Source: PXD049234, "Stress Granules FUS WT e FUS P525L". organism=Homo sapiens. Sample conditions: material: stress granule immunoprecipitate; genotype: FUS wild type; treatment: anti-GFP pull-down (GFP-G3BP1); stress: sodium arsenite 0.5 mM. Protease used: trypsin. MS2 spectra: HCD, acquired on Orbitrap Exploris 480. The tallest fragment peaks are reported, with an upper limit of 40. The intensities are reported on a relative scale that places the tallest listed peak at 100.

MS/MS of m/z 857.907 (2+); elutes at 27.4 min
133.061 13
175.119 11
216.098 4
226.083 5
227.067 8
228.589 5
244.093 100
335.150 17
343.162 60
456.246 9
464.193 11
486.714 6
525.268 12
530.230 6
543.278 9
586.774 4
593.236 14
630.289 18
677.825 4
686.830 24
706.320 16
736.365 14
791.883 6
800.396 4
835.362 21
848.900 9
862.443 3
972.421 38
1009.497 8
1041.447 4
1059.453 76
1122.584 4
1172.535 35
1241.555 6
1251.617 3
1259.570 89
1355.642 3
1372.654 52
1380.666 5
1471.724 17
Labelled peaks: y1 (175.119) | a2 (216.098) | b2-H2O (226.083) | b2-NH3 (227.067) | b2 (244.093) | y2 (335.150) | b3 (343.162) | b4 (456.246) | y3 (464.193) | y7++ (486.714) | b5-H2O (525.268) | y8++ (530.230) | b5 (543.278) | y9++ (586.774) | y4 (593.236) | y10++ (630.289) | y11-H2O++ (677.825) | y11++ (686.830) | y5 (706.320) | y12++ (736.365) | y13-NH3++ (791.883) | y13++ (800.396) | y6 (835.362) | precursor-H2O++ (848.900) | b8-H2O (862.443) | y7 (972.421) | b9 (1009.497) | y8-H2O (1041.447) | y8 (1059.453) | b10 (1122.584) | y9 (1172.535) | y10-H2O (1241.555) | b11 (1251.617) | y10 (1259.570) | y11 (1372.654) | b12 (1380.666) | y12 (1471.724)
ID: DQVLSLSHEIEEC[Carbamidomethyl]R
Estimated confidence: 0.99
Lower-ranked matches: none found
Modifications: carbamidomethylation on C13; Chemical formula: C70H115N21O27S; Monoisotopic mass: 1713.7992 Da; Bond coverage: 13 of 13; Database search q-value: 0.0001; Species: Homo sapiens